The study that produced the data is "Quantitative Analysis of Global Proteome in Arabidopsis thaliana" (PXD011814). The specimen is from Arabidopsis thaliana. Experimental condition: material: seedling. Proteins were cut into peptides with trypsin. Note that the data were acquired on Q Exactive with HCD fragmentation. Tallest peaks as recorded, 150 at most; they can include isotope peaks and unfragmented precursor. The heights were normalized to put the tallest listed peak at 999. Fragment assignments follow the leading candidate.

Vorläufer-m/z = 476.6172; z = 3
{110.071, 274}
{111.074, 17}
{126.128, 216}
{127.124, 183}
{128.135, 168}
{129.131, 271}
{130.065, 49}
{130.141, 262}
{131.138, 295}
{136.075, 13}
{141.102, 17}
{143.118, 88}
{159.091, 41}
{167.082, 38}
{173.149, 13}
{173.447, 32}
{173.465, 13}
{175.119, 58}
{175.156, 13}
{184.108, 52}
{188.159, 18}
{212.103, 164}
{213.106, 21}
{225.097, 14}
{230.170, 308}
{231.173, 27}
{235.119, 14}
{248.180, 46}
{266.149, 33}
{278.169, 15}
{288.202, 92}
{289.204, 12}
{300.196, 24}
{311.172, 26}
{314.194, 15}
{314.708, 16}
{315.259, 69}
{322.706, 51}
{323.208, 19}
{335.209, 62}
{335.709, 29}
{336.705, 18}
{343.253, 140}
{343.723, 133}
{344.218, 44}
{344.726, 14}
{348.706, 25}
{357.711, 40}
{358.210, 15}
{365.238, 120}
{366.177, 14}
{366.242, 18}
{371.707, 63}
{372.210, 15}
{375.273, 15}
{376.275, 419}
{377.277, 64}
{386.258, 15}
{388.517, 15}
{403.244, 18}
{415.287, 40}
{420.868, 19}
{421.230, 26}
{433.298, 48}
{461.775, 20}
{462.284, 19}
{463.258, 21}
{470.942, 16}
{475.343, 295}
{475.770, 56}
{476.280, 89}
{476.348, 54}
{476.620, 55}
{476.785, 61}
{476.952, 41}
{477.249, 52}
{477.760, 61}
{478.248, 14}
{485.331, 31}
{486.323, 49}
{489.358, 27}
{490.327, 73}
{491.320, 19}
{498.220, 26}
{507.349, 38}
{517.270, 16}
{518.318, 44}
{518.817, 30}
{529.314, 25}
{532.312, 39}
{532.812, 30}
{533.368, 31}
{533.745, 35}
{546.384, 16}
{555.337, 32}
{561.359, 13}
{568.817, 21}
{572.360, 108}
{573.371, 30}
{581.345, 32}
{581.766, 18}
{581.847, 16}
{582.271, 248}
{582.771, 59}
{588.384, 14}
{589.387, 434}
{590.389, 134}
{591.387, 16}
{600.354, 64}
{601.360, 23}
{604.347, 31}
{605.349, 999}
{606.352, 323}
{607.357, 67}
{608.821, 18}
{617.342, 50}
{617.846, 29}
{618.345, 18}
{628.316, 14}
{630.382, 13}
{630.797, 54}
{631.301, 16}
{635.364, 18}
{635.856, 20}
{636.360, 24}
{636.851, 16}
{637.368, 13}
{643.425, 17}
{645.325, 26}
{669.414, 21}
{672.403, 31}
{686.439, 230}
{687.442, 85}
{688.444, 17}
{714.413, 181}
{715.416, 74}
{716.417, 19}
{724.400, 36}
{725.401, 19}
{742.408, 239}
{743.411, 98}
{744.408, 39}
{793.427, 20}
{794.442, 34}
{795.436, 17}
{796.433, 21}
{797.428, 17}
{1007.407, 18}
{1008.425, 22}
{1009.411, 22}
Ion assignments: 376.275 y1, 589.387 y3, 686.439 y4, 343.723 y4^2+, 343.253 b1, 490.327 b2, 605.349 b3, 742.408 b4, 371.707 b4^2+, 572.360 y3-NH3, 669.414 y4-NH3, 335.209 y4-NH3^2+, 724.400 b4-H2O, 315.259 a1, 714.413 a4, 470.942 precursor-NH3^3+, 476.620 precursor^3+, 184.108 internal PN-CO, 212.103 internal PN, 235.119 internal HP, 311.172 internal PNV, 110.071 imm H, 230.170 intact tag, 126.128 tag reporter, 127.124 tag reporter, 128.135 tag reporter, 129.131 tag reporter, 130.141 tag reporter, 131.138 tag reporter, 111.074 imm H isotope, 213.106 internal PN isotope, 231.173 intact tag isotope, 335.709 y4-NH3^2+ isotope, 372.210 b4^2+ isotope, 377.277 y1 isotope, 476.952 precursor^3+ isotope, 590.389 y3 isotope, 591.387 y3 2nd isotope, 606.352 b3 isotope, 607.357 b3 2nd isotope, 687.442 y4 isotope, 688.444 y4 2nd isotope, 715.416 a4 isotope, 716.417 a4 2nd isotope, 725.401 b4-H2O isotope, 743.411 b4 isotope
Top candidate: [TMT6plex]-IFDHPNVK[TMT6plex]
ID confidence: 98%
Could also be: none in contention
Calculated monoisotopic mass: 1426.8338 Da
Share of listed intensity explained: 65%
Cleavages seen: 6 of 7
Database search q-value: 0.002
Measured neutral mass: 1426.830 Da